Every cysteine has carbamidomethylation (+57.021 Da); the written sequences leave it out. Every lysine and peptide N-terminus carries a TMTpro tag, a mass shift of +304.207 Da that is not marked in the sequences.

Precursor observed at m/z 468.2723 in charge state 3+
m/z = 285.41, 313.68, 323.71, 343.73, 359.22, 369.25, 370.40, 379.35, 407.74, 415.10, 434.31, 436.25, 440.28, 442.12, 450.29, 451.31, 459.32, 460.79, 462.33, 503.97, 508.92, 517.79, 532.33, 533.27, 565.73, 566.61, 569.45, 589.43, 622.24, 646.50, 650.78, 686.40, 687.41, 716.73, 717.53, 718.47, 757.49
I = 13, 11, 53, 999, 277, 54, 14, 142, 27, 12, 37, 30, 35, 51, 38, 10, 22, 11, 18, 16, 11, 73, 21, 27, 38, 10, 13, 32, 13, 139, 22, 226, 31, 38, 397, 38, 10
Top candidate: EVLAPGYPPR (99%)
Mods: only the fixed ones
Error: +0.7 ppm
Matched intensity: 84%
Precursor neutral mass: 1401.795 Da
Annotated peaks: [(343.73, "y6^2"), (359.22, "b4^2"), (369.25, "y3"), (370.40, "y3+i"), (379.35, "y7^2"), (407.74, "b5^2"), (434.31, "b1"), (517.79, "b7^2"), (532.33, "y4"), (533.27, "b2"), (589.43, "y5"), (646.50, "b3"), (686.40, "y6"), (687.41, "y6+i"), (717.53, "b4"), (718.47, "b4+i")]

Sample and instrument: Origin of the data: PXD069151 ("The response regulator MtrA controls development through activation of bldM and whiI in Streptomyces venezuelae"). The sample was sourced from Streptomyces venezuelae. Experimental condition: strain: NRRL B-65442; material: mycelium from agar colonies; time: 5 days; mixed channels: wild type and mtrA deletion, each on MYM agar and R2YE agar; genome: NZ_CP018074.1. Protein digestion was performed with trypsin. The instrument was Orbitrap Eclipse, and the fragmentation method was CID. Fragment masses are of low resolution, good to about 0.5 m/z.